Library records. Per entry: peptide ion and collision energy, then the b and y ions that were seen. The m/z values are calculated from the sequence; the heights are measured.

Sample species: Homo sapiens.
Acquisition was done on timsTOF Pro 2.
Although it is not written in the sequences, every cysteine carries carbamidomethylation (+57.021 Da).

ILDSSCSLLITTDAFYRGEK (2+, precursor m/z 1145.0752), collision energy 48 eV
876.413, 1000 (b8)
652.341, 614 (y5)
870.447, 566 (y7)
1300.653, 313 (y11)
799.410, 241 (y6)
1187.569, 133 (y10)
489.278, 120 (y4)
1613.853, 120 (y14)

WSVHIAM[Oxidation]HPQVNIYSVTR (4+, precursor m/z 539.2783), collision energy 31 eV
462.267, 1000 (y4)
510.246, 352 (b4)
651.824, 285 (b11(2+))
375.235, 275 (y3)
625.330, 264 (y5)
708.846, 259 (b12(2+))
602.290, 244 (b10(2+))
489.734, 197 (b8(2+))
623.330, 176 (b5)
738.414, 171 (y6)
538.261, 109 (b9(2+))
852.457, 57 (y7)
841.403, 52 (b7)
978.461, 52 (b8)

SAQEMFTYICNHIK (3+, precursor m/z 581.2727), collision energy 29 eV
671.329, 1000 (y5)
947.477, 716 (y7)
1455.676, 693 (y11)
598.300, 682 (y9(2+))
511.299, 614 (y4)
397.256, 500 (y3)
694.286, 500 (b6)
784.413, 489 (y6)
524.766, 477 (y8(2+))
663.820, 455 (y10(2+))
1195.593, 420 (y9)
474.242, 330 (y7(2+))
392.710, 307 (y6(2+))
795.334, 307 (b7)
1326.633, 148 (y10)
416.178, 125 (b4)
728.342, 114 (y11(2+))
1048.524, 114 (y8)

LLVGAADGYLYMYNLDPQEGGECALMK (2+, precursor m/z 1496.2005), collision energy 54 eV
860.451, 1000 (b9)
1561.698, 667 (y14)
391.237, 613 (y3)
1219.545, 613 (y11)
622.305, 413 (y5)
865.391, 400 (y8)
462.274, 373 (y4)
1430.702, 333 (b13)
1334.572, 320 (y12)
973.535, 307 (b10)
1267.639, 307 (b12)
697.388, 160 (b8)
808.369, 160 (y7)
525.340, 147 (b6)
640.366, 147 (b7)
1136.599, 147 (b11)
1544.745, 147 (b14)